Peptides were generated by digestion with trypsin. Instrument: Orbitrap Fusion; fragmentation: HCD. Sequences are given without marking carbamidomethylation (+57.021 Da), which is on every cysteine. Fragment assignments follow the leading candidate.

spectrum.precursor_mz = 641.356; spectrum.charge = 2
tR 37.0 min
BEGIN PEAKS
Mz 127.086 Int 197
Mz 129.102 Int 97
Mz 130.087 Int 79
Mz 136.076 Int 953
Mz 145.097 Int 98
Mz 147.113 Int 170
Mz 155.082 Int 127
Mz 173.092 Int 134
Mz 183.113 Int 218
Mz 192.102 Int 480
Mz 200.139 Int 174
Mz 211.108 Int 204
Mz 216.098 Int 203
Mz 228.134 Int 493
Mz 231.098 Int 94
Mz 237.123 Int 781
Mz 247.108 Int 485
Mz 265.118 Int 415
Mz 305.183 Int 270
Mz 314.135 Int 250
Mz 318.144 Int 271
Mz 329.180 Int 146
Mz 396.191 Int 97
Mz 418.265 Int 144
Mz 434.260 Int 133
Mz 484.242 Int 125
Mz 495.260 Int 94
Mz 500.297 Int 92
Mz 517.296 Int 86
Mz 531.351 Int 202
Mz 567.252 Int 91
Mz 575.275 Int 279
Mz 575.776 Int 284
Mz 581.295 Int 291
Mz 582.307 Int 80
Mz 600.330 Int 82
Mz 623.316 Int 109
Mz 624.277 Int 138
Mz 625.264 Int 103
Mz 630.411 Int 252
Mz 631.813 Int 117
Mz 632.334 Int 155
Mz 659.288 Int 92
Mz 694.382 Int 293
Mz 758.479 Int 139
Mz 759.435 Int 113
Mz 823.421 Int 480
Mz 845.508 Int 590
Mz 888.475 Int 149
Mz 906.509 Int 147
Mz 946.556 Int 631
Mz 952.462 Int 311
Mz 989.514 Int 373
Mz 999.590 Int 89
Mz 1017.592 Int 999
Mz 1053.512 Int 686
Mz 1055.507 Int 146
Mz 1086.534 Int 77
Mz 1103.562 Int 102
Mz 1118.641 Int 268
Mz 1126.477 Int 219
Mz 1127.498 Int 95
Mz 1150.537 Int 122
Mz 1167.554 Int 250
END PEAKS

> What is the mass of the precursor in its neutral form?
1280.697 Da; that is (m/z − 1.00728) times 2.

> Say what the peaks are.
1017.592 y10, 136.076 imm(Y), 237.123 a2, 946.556 y9, 845.508 y8, 228.134 int(QV), 247.108 b2-H2O, 265.118 b2, 318.144 b3-H2O, 305.183 y3, 1118.641 y11, 216.098 int(SQ), 531.351 y5, 200.139 y2-H2O, 147.113 y1, 418.265 y4, 758.479 y7, 173.092 int(TA), 155.082 int(TA-H2O), 145.097 int(TA-CO), 129.102 y1-H2O, 500.297 y10-H2O++, 999.590 y10-H2O, 130.087 y1-NH3

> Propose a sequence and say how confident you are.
{"YTATSQVLLSAK": 0.99}